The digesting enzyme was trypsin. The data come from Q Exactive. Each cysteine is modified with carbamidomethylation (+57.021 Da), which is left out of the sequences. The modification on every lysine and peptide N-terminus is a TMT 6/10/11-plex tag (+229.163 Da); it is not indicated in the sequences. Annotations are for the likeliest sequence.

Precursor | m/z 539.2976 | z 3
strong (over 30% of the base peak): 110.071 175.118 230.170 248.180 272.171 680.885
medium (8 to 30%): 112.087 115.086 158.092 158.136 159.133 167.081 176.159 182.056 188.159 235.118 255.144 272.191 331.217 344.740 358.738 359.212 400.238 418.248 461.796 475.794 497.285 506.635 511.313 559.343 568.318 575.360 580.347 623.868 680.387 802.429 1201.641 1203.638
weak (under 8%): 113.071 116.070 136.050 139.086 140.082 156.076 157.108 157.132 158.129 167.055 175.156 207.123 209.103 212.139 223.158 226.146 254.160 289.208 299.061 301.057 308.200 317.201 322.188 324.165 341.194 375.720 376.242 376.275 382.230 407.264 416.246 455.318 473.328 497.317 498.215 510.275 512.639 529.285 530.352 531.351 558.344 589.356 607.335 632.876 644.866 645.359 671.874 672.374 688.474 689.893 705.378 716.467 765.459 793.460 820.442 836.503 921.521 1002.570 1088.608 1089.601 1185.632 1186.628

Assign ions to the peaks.
110.071 is imm(H), 112.087 is imm(R-NH3), 157.108 is y1-H2O, 158.092 is y1-NH3, 175.118 is y1, 230.170 is cleaved tag, 254.160 is y2-H2O, 255.144 is y2-NH3, 272.171 is y2, 331.217 is a1, 341.194 is y3-H3PO4, 358.738 is b2(2+), 359.212 is b1, 407.264 is b3(2+), 475.794 is b4(2+), 497.285 is y5-H3PO4, 506.635 is p-H3PO4(3+), 511.313 is b5(2+), 568.318 is y6-H3PO4, 580.347 is b7-H2O(2+), 589.356 is b7(2+), 623.868 is b8-H3PO4(2+), 688.474 is a2, 705.378 is y7-H3PO4, 716.467 is b2, 802.429 is y8-H3PO4

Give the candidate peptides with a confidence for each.
EKPHAGVS[Phospho]PR, 99%

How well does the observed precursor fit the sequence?
That is an error of +3.8 ppm, since the calculated m/z is 539.2956.